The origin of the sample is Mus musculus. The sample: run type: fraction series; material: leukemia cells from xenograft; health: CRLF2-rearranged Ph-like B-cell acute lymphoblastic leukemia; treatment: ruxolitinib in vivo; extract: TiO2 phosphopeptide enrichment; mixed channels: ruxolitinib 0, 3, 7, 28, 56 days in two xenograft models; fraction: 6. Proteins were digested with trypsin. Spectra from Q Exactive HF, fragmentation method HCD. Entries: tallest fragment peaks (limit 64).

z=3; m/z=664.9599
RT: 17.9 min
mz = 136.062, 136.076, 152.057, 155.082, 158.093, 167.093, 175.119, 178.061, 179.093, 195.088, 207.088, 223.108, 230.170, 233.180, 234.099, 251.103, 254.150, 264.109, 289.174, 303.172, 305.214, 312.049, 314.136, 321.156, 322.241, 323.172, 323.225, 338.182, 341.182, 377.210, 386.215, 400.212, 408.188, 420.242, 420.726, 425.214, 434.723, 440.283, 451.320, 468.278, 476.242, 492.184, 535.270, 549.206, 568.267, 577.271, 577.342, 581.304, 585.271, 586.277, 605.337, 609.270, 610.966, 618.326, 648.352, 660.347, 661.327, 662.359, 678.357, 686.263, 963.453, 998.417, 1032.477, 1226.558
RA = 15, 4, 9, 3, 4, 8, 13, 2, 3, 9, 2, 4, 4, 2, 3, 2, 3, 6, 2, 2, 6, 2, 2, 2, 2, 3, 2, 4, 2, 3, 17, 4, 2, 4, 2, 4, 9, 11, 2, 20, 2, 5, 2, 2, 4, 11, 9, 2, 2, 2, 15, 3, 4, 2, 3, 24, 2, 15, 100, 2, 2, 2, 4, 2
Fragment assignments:
mz,ion
136.08,immonium Y
155.08,int PG
158.09,y1-NH3
167.09,int HG-CO
175.12,y1
195.09,int HG
223.11,int SY-CO
251.10,int SY
254.15,int PGV
303.17,b2 2+
305.21,cleaved tag
321.16,y2-NH3
338.18,y2
341.18,int PGVS
400.21,b4 2+
408.19,y3-NH3
425.21,y3
434.72,b5-H3PO4 2+
440.28,a1
468.28,b1
577.34,a2
581.30,y5
605.34,b2
609.27,b8-H3PO4 2+
660.35,y6-H2O
661.33,y6-NH3
662.36,b3
678.36,y6
963.45,y9-CH4SO
ID: [TMTpro]-YHGHS[Phospho]M[Oxidation]SDPGVSYR (90%) / [TMTpro]-YHGHSM[Oxidation]S[Phospho]DPGVSYR (5%)
Localization is not certain.
Modified residues: a TMTpro tag on the N-terminus, phosphorylation on S5 and oxidation on M6 | Theoretical neutral mass: 1991.8522 Da | Precursor mass error: +2.9 ppm | Protein match: Pyruvate dehydrogenase E1 component subunit alpha, somatic form, mitochondrial (Pdha1, P35486) | Protein positions: 289-302 | Organism: Mus musculus | Stretches of unproven order: S5-D8, G10-V11